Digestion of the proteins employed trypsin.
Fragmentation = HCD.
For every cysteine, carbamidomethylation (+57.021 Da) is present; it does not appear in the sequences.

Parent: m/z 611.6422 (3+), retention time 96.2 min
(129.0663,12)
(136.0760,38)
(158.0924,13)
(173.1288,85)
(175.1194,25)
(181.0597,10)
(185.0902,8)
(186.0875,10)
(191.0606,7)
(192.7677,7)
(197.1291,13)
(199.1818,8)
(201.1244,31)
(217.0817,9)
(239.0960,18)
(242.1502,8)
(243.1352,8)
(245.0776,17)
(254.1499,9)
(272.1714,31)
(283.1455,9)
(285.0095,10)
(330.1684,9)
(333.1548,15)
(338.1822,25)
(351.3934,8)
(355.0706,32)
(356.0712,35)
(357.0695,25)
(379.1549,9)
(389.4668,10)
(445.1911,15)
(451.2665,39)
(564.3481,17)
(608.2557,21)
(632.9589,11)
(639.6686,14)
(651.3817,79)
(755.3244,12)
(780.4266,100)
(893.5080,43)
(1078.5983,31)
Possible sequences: {"SIEDYFGQIESLLYR": "99%"}
Chemical formula: C84H125N19O27
Precursor mass error: +3.0 ppm
Explained intensity: 69%
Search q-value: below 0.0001
Neutral mass: 1831.905 Da
Residues whose order the peaks leave open: S1-I2, G7-Q8
Peak labels: y6 (780.4266); a2 (173.1288); y5 (651.3817); y7 (893.5080); y3 (451.2665); Imm-Y (136.0760); b2 (201.1244); y9 (1078.5983); y2 (338.1822); y1 (175.1194); b5 (608.2557); y4 (564.3481); int ED (245.0776); b4 (445.1911); int FGQ (333.1548); y1-17 (158.0924); b6 (755.3244); int GQ (186.0875); b3 (330.1684); int ES (217.0817); int IE (243.1352); int QI (242.1502)